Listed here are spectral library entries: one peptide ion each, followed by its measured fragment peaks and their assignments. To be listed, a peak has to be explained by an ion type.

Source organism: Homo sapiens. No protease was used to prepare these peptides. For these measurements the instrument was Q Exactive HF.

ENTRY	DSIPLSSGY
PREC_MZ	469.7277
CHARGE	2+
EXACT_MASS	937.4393
# M/Z  relative abundance  Annotation
86.097  999  imm. L/I
136.076  292  imm. Y
175.072  73  a2
182.082  300  y1
203.067  72  b2
239.103  231  y2
298.140  139  b3-H2O
298.177  124  int SIP
413.169  49  y4
413.204  57  b4
623.301  114  y6
How sure: 0.99